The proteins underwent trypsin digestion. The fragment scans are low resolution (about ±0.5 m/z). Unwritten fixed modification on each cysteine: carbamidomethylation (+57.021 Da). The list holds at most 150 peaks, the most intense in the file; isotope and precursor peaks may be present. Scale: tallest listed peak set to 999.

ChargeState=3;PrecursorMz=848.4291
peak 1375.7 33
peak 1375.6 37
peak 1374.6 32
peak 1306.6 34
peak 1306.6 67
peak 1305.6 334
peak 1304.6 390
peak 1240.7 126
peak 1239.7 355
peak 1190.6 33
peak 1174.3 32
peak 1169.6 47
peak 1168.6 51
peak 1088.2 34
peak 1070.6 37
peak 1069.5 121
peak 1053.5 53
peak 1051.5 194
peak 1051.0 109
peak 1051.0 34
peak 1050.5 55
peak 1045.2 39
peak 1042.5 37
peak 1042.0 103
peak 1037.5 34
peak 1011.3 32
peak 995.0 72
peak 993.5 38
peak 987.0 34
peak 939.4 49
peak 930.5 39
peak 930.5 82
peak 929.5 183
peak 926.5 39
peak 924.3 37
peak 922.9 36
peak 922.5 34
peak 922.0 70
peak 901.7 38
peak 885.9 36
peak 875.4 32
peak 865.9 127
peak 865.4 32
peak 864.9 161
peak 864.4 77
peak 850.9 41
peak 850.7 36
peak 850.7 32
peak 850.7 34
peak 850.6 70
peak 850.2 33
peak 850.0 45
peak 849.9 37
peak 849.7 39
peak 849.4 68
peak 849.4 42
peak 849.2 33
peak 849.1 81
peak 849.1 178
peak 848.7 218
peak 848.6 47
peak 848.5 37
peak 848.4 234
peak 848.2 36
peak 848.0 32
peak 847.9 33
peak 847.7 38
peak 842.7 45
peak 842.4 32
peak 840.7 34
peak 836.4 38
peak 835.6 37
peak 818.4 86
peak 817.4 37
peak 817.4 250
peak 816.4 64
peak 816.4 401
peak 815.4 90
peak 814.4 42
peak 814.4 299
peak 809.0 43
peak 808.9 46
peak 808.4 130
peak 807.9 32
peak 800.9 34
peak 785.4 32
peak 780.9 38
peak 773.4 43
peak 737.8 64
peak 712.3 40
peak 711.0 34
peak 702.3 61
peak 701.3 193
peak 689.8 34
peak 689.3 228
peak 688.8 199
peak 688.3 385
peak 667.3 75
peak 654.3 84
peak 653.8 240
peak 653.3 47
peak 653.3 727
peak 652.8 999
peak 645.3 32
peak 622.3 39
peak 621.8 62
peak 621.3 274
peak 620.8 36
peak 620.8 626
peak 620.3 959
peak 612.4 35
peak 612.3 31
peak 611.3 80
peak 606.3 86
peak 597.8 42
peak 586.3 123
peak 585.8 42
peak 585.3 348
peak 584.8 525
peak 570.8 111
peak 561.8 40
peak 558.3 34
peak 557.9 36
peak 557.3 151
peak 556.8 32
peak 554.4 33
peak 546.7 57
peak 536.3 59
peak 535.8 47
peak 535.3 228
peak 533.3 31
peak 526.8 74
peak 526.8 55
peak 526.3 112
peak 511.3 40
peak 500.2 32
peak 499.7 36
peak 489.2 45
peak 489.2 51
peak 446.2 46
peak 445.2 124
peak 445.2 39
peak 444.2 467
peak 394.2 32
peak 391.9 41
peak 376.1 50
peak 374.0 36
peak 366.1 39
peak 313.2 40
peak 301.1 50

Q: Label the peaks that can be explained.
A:
  444.2 y4+
  445.2 y4+ isotope
  535.3 b10++
  557.3 y5+
  584.8 b11++
  611.3 b12-H2O++
  620.3 b12++
  652.8 y12++
  667.3 b6+
  688.3 y13++
  701.3 y7+
  702.3 y7+ isotope
  814.4 b7+
  816.4 y8+
  864.9 b16++
  929.5 y9+
  930.5 y9+ isotope
  1042.0 b20-NH3++ or b20-H2O++
  1051.0 b20++
  1051.5 b10-H2O+
  1069.5 b10+
  1070.6 b10+ isotope
  1168.6 b11+
  1169.6 b11+ isotope
  1239.7 b12+
  1240.7 b12+ isotope
  1304.6 y12+
  1305.6 y12+ isotope
  1375.6 y13+

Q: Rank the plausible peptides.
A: GGRPLWFPSAVAPDYLDGSLPGDR (high)

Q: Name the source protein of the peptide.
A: Chloroplast light-harvesting protein CP29 Lhcb4 (A4QPH7), residues 35 to 58.

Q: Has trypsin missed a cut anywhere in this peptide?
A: Missed sites: 0.

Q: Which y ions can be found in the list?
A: y4, y5, y7, y8, y9, y12 and y13.

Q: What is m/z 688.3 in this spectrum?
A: The ion y13++ accounts for m/z 688.3: the last 13 residues (APDYLDGSLPGDR), charge 2+.